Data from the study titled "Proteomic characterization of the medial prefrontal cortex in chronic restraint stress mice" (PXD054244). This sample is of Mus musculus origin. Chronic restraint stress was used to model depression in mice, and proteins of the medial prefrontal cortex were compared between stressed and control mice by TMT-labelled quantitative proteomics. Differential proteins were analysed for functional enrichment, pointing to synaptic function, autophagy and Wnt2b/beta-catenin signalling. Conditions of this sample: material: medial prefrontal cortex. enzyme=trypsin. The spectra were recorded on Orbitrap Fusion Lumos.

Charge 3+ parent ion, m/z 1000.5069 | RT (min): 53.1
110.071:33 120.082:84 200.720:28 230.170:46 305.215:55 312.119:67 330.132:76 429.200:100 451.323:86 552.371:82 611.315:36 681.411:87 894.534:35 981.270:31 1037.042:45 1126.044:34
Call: (ac)-ASEVEEQIPVREEFFLC(cam)GGVETK(tmtpro)
Probability correct: 90%
PTMs: acetylation on the N-terminus, carbamidomethylation on C17 and a TMTpro tag on K23
Calculated mass: 2998.4918 Da
Organism: Mus musculus
Order not shown by the fragments: A1-E3, E5-C17, G18-V20
Ion assignments:
110.071 33 ?
120.082 84 immonium F
200.720 28 ?
230.170 46 ?
305.215 55 tag ion
312.119 67 b3-H2O
330.132 76 b3
429.200 100 b4
451.323 86 y1
552.371 82 y2
611.315 36 internal-PVREE
681.411 87 y3
894.534 35 y6
981.270 31 ?
1037.042 45 ?
1126.044 34 ?